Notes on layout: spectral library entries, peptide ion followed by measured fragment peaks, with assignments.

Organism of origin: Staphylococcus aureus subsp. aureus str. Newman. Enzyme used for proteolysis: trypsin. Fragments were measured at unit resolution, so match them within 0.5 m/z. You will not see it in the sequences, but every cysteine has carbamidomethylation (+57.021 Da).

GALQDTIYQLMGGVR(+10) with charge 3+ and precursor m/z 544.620
233.13[0.06]
242.29[0.08] b_3
251.02[0.08]
265.13[0.06] y_5++
277.22[0.07]
292.18[0.07]
321.64[0.07] y_6++
341.23[0.15] y_3
370.19[0.06] b_4
376.79[0.07] y_7-H2O++
397.29[0.15]
398.27[1.00] y_4
431.67[0.09] b_8++
458.76[0.06]
467.26[0.43] y_8++ or b_5-H2O
495.69[0.11] b_9++
524.01[0.09] y_9++
526.53[0.15]
527.45[0.14]
528.34[0.07]
529.30[0.57] y_5
552.35[0.21] b_10++
586.40[0.09] b_6
609.05[0.11] b_11-H2O++
617.85[0.58] b_11++
631.92[0.13] y_11++
637.85[0.10]
641.82[0.08]
642.49[0.36] y_6
646.39[0.14] b_12++
681.36[0.11] b_7-H2O
695.94[0.20] y_12++
699.37[0.23] b_7
724.50[0.06] b_14++
770.67[0.05]
845.40[0.06] b_8-NH3
862.59[0.12] b_8
933.64[0.07] y_8
990.59[0.28] b_9
1103.58[0.44] b_10
Confidence: confident

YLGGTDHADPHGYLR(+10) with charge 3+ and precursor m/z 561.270
185.13[0.02] y_1
235.09[0.06]
249.17[0.07] a_2
277.25[0.04] b_2
328.18[0.10] y_5++
333.16[0.44]
352.89[0.03]
359.25[0.03]
367.69[0.52]
376.61[1.00] y_6++
377.24[0.12]
462.46[0.02]
469.29[0.04]
517.43[0.03]
518.41[0.12] y_4
537.50[0.03]
543.07[0.05]
544.28[0.03]
548.99[0.04]
549.88[0.04]
552.07[0.10]
603.33[0.02]
646.74[0.02]
654.30[0.07]
655.33[0.04]
665.48[0.03]
692.57[0.06]
694.21[0.04]
702.67[0.06]
703.44[0.76] y_13++
727.64[0.04]
749.04[0.58] b_14++
749.91[0.04]
752.56[0.03] y_6
760.12[0.03] y_14++
779.44[0.02]
784.30[0.02]
893.49[0.03]
930.39[0.82] b_9
931.40[0.16] b_9 isotope
Confidence: confident

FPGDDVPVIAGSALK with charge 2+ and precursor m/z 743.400
385.15[0.08]
395.30[0.06]
417.34[0.05] b_4
479.28[0.07]
484.14[0.10]
514.23[0.09] b_5-H2O
532.33[0.07] b_5
546.41[0.07] y_6
585.47[0.06]
592.43[0.09]
593.42[0.07]
603.33[0.07] a_6
631.34[0.14] b_6
659.50[0.06] y_7
669.92[0.42] y_14++
672.10[0.09]
699.66[0.09]
709.62[0.06]
725.58[0.14]
726.52[0.06]
734.29[0.11] precursor-H2O++
766.62[0.05]
822.55[0.12]
827.65[0.06] b_8
855.58[1.00] y_9
856.70[0.10] y_9 isotope
867.53[0.07]
879.05[0.16]
880.23[0.09]
892.53[0.13]
893.52[0.17]
935.65[0.10]
954.67[0.17] y_10
967.43[0.05]
973.13[0.08]
992.25[0.05]
1006.68[0.05]
1029.65[0.12]
1069.71[0.10] y_11
1241.81[0.14] y_13
Confidence: confident